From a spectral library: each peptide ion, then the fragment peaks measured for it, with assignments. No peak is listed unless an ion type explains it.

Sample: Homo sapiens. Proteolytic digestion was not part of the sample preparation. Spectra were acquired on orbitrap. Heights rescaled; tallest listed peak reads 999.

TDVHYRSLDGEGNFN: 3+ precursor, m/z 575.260
120.0808: 999 Imm-F / 133.0608: 479 y1 / 110.0713: 393 Imm-H / 136.0753: 365 Imm-Y / 1087.5126: 305 b9 / 1330.6062: 296 b12 / 1144.5364: 255 b10 / 772.3743: 212 b6 / 217.0821: 160 b2 / 1444.6368: 156 b13 /
1273.5789: 134 b11 / 237.1343: 88 int(VH) / 453.2091: 59 b4
Posterior probability: 99%

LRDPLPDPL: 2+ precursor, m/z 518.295
229.1548: 999 y2 / 807.4354: 894 b7 / 595.3558: 414 b5 / 567.3611: 383 a5 / 385.2191: 270 b3 / 213.0868: 150 int(DP) / 132.1019: 140 y1 / 253.1660: 91 b2-NH3 / 482.2719: 57 b4 / 270.1925: 55 b2 /
465.2458: 52 b4-NH3 / 185.0921: 45 int(DP-CO) / 368.1931: 39 b3-NH3 / 211.1441: 37 y2-H2O
Posterior probability: 99%